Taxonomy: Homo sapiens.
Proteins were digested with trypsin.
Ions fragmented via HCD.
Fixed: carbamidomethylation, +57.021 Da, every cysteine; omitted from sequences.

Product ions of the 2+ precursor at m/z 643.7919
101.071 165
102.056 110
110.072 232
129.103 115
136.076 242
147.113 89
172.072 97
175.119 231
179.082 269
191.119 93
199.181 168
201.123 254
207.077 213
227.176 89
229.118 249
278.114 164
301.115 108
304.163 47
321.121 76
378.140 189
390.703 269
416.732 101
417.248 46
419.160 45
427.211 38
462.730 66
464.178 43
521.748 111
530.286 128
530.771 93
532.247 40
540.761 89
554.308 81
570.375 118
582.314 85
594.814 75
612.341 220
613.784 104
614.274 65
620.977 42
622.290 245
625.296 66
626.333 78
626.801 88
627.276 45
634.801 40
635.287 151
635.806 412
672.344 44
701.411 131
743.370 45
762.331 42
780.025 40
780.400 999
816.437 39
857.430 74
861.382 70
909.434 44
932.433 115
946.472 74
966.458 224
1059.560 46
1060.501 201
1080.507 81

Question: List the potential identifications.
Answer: (+43.01)-YNGEPEHIER (confidence 0.99)

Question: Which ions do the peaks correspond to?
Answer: y1 at 175.12; y2 at 304.16; y3 at 417.25; y4 at 554.31; y6 at 780.40; y6^2+ at 390.70; y7 at 909.43; y8 at 966.46; y9 at 1080.51; y9^2+ at 540.76; b1 at 207.08; b2 at 321.12; b3 at 378.14; y9-NH3^2+ at 532.25; a1 at 179.08; prec-NH3^2+ at 635.29; int. NG at 172.07; int. NGE at 301.12; E immonium at 102.06; H immonium at 110.07; Y immonium at 136.08

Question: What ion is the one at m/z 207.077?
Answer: m/z 207.077 is assigned as b1, that is, the first residue (Y), charge 1+.

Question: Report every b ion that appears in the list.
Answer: b1, b2 and b3.

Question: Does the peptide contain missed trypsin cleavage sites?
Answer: No missed cleavages.

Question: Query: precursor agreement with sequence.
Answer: A theoretical m/z of 643.7916 puts the error at +0.4 ppm.